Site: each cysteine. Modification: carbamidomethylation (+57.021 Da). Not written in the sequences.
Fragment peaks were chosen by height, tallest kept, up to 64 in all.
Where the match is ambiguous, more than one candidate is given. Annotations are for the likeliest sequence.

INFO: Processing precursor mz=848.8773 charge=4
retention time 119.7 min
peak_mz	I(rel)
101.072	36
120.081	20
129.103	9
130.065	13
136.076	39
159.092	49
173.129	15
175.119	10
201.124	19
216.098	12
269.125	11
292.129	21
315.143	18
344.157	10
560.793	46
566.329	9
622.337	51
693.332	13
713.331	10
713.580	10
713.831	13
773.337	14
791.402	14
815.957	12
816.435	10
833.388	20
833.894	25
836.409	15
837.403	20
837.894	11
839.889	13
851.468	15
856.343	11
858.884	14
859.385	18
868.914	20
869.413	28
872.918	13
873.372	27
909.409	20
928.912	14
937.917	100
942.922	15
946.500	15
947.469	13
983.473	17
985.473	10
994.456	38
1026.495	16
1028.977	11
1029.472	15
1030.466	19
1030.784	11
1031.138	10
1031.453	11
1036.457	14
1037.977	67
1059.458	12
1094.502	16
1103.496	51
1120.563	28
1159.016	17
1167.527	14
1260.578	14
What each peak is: immonium Q at 101.072, immonium F at 120.081, immonium W at 159.092, internal-SL-CO at 173.129, y1 at 175.119, internal-SL at 201.124, internal-SQ at 216.098, b3-H2O at 269.125, internal-QW at 315.143, b4 at 344.157, y10^2 at 693.332, y6 at 836.409, b9-NH3 at 856.343, y13^2 at 858.884, y13^2 M+1 at 859.385, b9 at 873.372, y14^2 at 909.409, y15-H2O^2 at 928.912, y15^2 at 937.917, y7 at 983.473, y16^2 at 994.456, y17-H2O^2 at 1028.977, y17-NH3^2 at 1029.472, a10 at 1031.453, y17^2 at 1037.977, b10 at 1059.458, y18^2 at 1103.496, y19-NH3^2 at 1159.016, y19^2 at 1167.527
Peptide call: ASQGGTNEQWQMSLGTSEDHQHFTCTIWR (0.90)
Monoisotopic mass: 3391.4735 Da
Organism: Homo sapiens
Residues whose order the peaks leave open: A1-G4, G5-Q9, S17-D19, H20-H22, T24-W28

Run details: In terms of species, the sample is from Homo sapiens. The sample: material: prostate tissue, FFPE radical prostatectomy; extract: whole cell protein extract, FASP digest; method: super-SILAC spike-in, SAX fractionation, Q Exactive. Fragmented by HCD.